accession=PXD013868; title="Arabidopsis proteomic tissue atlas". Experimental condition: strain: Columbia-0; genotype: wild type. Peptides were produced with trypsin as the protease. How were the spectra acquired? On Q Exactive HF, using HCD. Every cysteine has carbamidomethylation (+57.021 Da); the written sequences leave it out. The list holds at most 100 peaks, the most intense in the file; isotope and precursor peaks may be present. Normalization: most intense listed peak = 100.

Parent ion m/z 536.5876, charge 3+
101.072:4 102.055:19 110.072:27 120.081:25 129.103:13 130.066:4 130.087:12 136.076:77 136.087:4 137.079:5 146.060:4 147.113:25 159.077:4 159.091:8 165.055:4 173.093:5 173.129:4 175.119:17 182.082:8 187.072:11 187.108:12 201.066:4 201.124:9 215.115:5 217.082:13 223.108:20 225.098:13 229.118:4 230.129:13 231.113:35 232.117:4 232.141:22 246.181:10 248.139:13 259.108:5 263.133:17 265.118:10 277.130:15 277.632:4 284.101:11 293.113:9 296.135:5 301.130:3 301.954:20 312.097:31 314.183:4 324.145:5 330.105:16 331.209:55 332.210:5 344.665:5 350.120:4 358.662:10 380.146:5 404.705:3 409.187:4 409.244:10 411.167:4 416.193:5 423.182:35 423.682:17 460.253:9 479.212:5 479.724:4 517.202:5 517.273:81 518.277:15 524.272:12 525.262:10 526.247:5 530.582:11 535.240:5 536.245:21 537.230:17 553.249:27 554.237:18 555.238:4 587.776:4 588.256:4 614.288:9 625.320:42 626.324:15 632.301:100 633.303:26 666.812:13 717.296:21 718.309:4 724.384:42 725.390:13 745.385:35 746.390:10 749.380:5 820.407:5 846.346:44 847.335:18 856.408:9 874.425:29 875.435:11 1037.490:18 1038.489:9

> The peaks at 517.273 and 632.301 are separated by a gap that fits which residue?
A gap of 115.028 fits aspartate (D), residue mass 115.027.

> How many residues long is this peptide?
Its length is 14 residues.

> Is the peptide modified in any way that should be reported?
No, there is none to report.

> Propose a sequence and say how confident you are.
1. QFASHYEIDGEVGR	0.99

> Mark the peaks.
y1 = 175.119, y2 = 232.141, y3 = 331.209, y4 = 460.253, y5 = 517.273, y6 = 632.301, y7 = 745.385, y8 = 874.425, y9 = 1037.490, y10^2+ = 587.776, y12^2+ = 666.812, y2-NH3 = 215.115, y3-NH3 = 314.183, y6-H2O = 614.288, b2-NH3 = 259.108, b4-H2O = 416.193, b5-H2O = 553.249, b5-NH3 = 554.237, b5-H2O^2+ = 277.130, b6-NH3 = 717.296, b6-H2O^2+ = 358.662, b7-NH3 = 846.346, b7-H2O^2+ = 423.182, b8-H2O^2+ = 479.724, a1 = 101.072, a2 = 248.139, parent-H2O^3+ = 530.582, AS internal = 159.077, GE internal = 187.072, ID-CO internal = 201.124, SH internal = 225.098, ID internal = 229.118, YE-CO internal = 265.118, YE internal = 293.113, ASH internal = 296.135, HY internal = 301.130, SHYE internal = 517.202, imm. E = 102.055, imm. H = 110.072, imm. F = 120.081, imm. Y = 136.076, imm. Y M+1 = 137.079, b5-H2O^2+ M+1 = 277.632, y3 M+1 = 332.210, b7-H2O^2+ M+1 = 423.682, y5 M+1 = 518.277, b5-NH3 M+1 = 555.238, y6 M+1 = 633.303, y7 M+1 = 746.390, y8 M+1 = 875.435, y9 M+1 = 1038.489

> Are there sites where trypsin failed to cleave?
None were missed.

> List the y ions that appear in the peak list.
y1, y2, y3, y4, y5, y6, y7, y8, y9, y10 and y12.

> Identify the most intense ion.
The m/z 632.301 peak is y6, meaning the last 6 residues (DGEVGR), charge 1+.

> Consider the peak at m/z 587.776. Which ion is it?
Assignment for m/z 587.776: y10^2+, i.e. the last 10 residues (HYEIDGEVGR), charge 2+.